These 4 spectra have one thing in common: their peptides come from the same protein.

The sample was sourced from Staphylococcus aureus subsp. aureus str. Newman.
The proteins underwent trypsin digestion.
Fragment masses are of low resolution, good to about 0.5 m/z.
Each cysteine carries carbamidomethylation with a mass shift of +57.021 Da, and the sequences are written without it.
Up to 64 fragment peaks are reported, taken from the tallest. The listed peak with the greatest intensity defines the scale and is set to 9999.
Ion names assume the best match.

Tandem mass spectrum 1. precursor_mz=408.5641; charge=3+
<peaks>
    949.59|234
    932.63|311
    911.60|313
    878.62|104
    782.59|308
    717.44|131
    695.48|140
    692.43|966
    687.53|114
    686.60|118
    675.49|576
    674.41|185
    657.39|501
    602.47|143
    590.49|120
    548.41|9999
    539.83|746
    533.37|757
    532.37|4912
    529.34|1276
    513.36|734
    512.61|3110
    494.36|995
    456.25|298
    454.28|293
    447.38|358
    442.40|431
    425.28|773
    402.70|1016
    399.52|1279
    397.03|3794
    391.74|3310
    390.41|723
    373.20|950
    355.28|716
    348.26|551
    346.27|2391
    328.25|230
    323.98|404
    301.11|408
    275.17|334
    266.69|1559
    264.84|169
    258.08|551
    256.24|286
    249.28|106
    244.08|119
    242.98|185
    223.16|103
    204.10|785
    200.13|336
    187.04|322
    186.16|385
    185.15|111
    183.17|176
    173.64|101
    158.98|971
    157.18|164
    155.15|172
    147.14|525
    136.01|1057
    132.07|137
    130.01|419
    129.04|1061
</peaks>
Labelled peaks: y1-H2O (129.04); Imm-Y (136.01); y1 (147.14); Imm-W (158.98); b2 (200.13); y4++ (266.69); y2 (275.17); y3-H2O (328.25); y3 (346.27); y5++ (348.26); y6++ (391.74); precursor-H2O+++ (402.70); b4-NH3 (425.28); b4 (442.40); y7++ (456.25); y8++ (512.61); b5 (529.34); y4 (532.37); y4 13C (533.37); y9++ (548.41); b6 (692.43); y6 (782.59); y7 (911.60); b8 (949.59)
Peptide: KAIESYWAKK
Confidence: near certain, 99%

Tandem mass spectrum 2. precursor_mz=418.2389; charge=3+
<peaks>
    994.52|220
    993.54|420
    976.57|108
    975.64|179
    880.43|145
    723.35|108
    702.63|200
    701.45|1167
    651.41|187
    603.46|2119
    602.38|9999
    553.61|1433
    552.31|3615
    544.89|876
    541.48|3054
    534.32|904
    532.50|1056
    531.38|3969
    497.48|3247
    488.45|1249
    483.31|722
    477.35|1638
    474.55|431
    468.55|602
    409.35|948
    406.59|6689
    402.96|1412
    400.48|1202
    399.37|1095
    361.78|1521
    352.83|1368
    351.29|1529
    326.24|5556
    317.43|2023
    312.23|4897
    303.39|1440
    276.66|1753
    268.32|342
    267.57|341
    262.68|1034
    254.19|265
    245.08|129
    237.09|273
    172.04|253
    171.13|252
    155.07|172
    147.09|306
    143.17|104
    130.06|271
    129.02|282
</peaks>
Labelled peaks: y1-H2O (129.02); y1 (147.09); b2 (172.04); b5++ (276.66); b6-H2O++ (317.43); b6++ (326.24); y7++ (351.29); b7-H2O++ (352.83); b7++ (361.78); y11+++ (399.37); y9++ (477.35); b10-H2O++ (488.45); b10++ (497.48); y5 (531.38); y5 13C (532.50); b5-H2O (534.32); y10++ (541.48); b11-H2O++ (544.89); b5 (552.31); b11++ (553.61); y6 (602.38); y6 13C (603.46); b6 (651.41); y7 (701.45); y7 13C (702.63); b9 (880.43); b10 (993.54); b10 13C (994.52)
Peptide: GNKDHVASALIK
Confidence: near certain, 99%

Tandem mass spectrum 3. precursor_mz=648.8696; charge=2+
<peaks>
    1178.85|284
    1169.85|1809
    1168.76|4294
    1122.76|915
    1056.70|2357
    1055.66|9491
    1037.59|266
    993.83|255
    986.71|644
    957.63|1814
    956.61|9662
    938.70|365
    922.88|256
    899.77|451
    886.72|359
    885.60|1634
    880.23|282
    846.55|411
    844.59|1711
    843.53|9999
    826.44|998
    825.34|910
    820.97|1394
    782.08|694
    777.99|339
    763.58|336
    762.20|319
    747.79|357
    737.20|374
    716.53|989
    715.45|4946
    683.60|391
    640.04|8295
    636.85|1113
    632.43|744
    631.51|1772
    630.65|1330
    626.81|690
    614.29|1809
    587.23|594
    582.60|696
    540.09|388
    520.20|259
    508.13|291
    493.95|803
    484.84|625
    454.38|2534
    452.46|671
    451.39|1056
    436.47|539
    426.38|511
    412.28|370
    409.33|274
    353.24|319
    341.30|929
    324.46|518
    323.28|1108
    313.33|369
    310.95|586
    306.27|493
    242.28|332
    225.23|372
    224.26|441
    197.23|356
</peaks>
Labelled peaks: b2-H2O (224.26); b2 (242.28); a3 (313.33); b3-H2O (323.28); b3 (341.30); a4 (426.38); b4-H2O (436.47); y3 (451.39); b4 (454.38); b5 (582.60); y4 (614.29); precursor-H2O++ (640.04); b6 (683.60); y5 (715.45); y5 13C (716.53); y6-NH3 (826.44); y6 (843.53); y6 13C (844.59); b7 (846.55); y7 (956.61); y7 13C (957.63); b8 (993.83); y8-H2O (1037.59); y8 (1055.66); y8 13C (1056.70); b9 (1122.76); y9 (1168.76); y9 13C (1169.85)
Peptide: KLVIQTYFER
Confidence: near certain, 99%

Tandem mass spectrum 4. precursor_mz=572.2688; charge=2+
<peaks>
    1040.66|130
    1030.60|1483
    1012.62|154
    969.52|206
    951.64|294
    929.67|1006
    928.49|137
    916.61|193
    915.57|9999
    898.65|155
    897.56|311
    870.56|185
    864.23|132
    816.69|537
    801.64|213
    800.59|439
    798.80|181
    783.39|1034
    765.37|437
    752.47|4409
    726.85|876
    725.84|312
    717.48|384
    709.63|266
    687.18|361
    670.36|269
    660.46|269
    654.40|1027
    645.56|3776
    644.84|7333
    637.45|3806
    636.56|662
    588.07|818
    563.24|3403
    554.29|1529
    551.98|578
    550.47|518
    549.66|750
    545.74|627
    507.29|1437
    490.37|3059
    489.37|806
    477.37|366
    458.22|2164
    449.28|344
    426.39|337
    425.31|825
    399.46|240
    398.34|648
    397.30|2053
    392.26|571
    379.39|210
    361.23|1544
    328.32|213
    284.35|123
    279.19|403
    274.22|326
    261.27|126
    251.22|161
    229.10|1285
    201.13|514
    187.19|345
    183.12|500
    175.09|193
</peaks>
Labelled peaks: a2 (201.13); b2 (229.10); y2 (274.22); y3 (361.23); b3 (392.26); y7++ (458.22); b4-H2O (489.37); y4 (490.37); b4 (507.29); precursor-H2O++ (563.24); y5 (637.45); b5 (654.40); y6 (752.47); b6-H2O (765.37); b6 (783.39); y7-H2O (897.56); y7-H2O 13C (898.65); y7 (915.57); y7 13C (916.61); b8-H2O (951.64); b8 (969.52); y8 (1030.60)
Peptide: LDYDFESVR
Confidence: near certain, 99%

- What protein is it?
  5-methyltetrahydropteroyltriglutamate--homocysteine methyltransferase (metE, A6QE38).

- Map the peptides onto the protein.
  KAIESYWAKK (22-31), GNKDHVASALIK (101-112), KLVIQTYFER (232-241), LDYDFESVR (384-392).

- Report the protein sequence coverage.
  6% coverage, from 41 of 742 residues.